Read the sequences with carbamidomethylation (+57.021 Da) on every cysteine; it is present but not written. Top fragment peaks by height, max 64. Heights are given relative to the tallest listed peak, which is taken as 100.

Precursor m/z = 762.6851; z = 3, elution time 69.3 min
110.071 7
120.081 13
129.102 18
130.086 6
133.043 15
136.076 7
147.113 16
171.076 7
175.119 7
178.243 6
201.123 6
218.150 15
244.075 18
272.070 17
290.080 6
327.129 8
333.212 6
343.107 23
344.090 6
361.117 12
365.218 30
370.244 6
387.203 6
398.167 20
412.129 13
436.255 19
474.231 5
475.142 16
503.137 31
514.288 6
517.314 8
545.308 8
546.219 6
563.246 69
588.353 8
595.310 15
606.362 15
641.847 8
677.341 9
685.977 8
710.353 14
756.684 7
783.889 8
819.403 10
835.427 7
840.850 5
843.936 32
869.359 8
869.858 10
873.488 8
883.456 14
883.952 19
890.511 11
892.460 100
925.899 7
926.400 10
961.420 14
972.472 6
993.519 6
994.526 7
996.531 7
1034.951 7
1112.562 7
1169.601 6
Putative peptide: CE[-18.0106]ACPPGYSGPTHQGVGLAFAK
Certainty: probable
Not ruled out: none in contention
Elemental formula: C100H148N28O30S2
Calculated monoisotopic mass: 2285.0358 Da
Error: -1.0 ppm
Matched intensity: 65%
Cleavages seen: 13 of 21
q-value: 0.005
Protein match: Cartilage oligomeric matrix protein (COMP, P49747)
Protein's organism: Homo sapiens
Measured neutral mass: 2285.033 Da
Order taken from the database: C1-E2, P6-S9, G10-T12, Q14-V16
Annotated peaks: y1 = 147.113 | y2 = 218.150 | y3 = 365.218 | y4 = 436.255 | y6 = 606.362 | y9 = 890.511 | y10^2+ = 514.288 | y13^2+ = 641.847 | y17^2+ = 843.936 | y18^2+ = 892.460 | y19^2+ = 972.472 | b2 = 272.070 | b3 = 343.107 | b4 = 503.137 | b16^2+ = 840.850 | b17^2+ = 869.359 | b18^2+ = 925.899 | b19^2+ = 961.420 | b20^2+ = 1034.951 | y1-H2O = 129.102 | y1-NH3 = 130.086 | y2-NH3 = 201.123 | y9-NH3 = 873.488 | y17-NH3^2+ = 835.427 | y18-H2O^2+ = 883.456 | y18-NH3^2+ = 883.952 | a1 = 133.043 | a2 = 244.075 | a4 = 475.142 | precursor-H2O^3+ = 756.684 | H immonium = 110.071 | F immonium = 120.081 | Y immonium = 136.076 | b17^2+ M+1 = 869.858 | b18^2+ M+1 = 926.400

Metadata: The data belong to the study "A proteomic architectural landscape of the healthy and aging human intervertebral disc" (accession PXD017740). The sample analysed here came from Homo sapiens. Recorded for this sample: material: intervertebral disc; extract: 4M guanidine hydrochloride extract, tryptic peptides; fraction: high pH reversed-phase fraction 2. Peptides were generated by digestion with trypsin. Tandem mass spectra were obtained on Orbitrap Fusion Lumos by means of HCD fragmentation.